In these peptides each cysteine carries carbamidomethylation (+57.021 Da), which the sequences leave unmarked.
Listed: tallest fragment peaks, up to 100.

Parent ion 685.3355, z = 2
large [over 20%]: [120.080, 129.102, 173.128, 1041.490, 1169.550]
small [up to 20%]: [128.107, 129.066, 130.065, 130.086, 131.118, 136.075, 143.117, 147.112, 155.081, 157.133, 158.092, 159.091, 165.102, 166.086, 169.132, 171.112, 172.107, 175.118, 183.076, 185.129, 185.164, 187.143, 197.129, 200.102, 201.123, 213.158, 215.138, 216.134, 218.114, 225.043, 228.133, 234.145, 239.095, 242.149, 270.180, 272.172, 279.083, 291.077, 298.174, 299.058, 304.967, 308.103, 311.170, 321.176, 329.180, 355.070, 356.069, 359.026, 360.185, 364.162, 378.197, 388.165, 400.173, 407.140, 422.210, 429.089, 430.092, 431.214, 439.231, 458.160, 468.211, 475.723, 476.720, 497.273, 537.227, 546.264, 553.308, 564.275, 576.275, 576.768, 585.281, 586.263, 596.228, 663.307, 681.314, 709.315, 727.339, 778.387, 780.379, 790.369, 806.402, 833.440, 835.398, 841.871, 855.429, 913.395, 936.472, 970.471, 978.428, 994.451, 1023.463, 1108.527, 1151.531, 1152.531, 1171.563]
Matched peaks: y1 (147.112); y2 (234.145); y3 (321.176); y4 (378.197); y5 (564.275); y8 (833.440); y10 (1041.490); y11 (1169.550); y11 2+ (585.281); b2 (201.123); b3 (329.180); b5 (537.227); b8 (806.402); y1-H2O (129.102); y1-NH3 (130.086); y2-H2O (216.134); y4-H2O (360.185); y5-H2O (546.264); y9-H2O 2+ (476.720); y11-H2O (1151.531); y11-NH3 (1152.531); y11-H2O 2+ (576.275); y11-NH3 2+ (576.768); b3-H2O (311.170); a2 (173.128); internal GL-CO (143.117); internal GL (171.112); internal QA-CO (172.107); internal LV-CO (185.164); internal QA (200.102); internal LV (213.158); internal IQ (242.149); internal GLV (270.180); W immonium (159.091)
Plausible peptides:
- SIQADGLVWGSSK with a sodium ion in place of a proton (+21.982 Da) (unlocalised): high, 90%
Measured neutral mass: 1368.656 Da

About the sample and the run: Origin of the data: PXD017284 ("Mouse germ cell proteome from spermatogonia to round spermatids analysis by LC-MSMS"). This one is from Mus musculus. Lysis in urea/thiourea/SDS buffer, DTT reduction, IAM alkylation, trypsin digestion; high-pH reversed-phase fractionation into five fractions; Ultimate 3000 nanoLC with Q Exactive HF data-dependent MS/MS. Recorded for this sample: material: male germ cells; fraction: fraction 3. The proteins had been digested by trypsin. The mass spectrometer used was Q Exactive HF, with HCD as the fragmentation method.